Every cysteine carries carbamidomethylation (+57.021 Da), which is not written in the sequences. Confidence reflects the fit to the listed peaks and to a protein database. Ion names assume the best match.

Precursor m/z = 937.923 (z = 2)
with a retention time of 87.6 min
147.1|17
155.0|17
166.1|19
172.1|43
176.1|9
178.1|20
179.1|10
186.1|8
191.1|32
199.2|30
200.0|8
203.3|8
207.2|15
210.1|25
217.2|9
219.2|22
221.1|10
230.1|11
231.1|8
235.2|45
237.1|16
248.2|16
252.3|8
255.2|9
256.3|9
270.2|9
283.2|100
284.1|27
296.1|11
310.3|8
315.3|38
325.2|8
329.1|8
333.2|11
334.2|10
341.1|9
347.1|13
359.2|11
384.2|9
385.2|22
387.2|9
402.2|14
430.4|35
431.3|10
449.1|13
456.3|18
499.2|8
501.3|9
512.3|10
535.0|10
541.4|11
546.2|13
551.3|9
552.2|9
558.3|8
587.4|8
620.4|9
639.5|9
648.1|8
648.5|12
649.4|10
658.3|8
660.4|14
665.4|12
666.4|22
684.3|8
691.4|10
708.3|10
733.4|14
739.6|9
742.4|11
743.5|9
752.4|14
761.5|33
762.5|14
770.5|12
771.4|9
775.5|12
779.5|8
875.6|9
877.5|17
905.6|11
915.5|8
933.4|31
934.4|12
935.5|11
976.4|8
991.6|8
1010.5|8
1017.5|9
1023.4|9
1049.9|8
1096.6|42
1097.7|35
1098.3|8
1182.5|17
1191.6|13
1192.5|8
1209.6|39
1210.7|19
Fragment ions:
166.1 y1 +F
237.1 y2 +A
384.2 y3 +F
512.3 y4 +Q
666.4 y6 +PG
779.5 y7 +L
334.2 b3 +FGE
449.1 b4 +D
546.2 b5 +P
770.5 b7 +HS
933.4 b8 +Y
1096.6 b9 +Y
1209.6 b10 +L
219.2 y2-18
551.3 y5-18
761.5 y7-18
665.4 b6-18
752.4 b7-18
915.5 b8-18
1191.6 b10-18
742.4 a7
934.4 b8 M+1
1097.7 b9 M+1
1192.5 b10-18 M+1
1210.7 b10 M+1
Sequences that fit:
1) FGEDPHSYYLPGQFAF	99%
Mods: none; Molecular formula: C91H115N19O25; Monoisotopic mass: 1873.8312 Da; Explained intensity: 29%; Precursor neutral mass: 1873.831 Da; Residues whose order the peaks leave open: F1-E3, H6-S7, P11-G12

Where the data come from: Proteins were subjected to digestion with trypsin. Ions fragmented via HCD. Fragment tolerance: 0.5 m/z.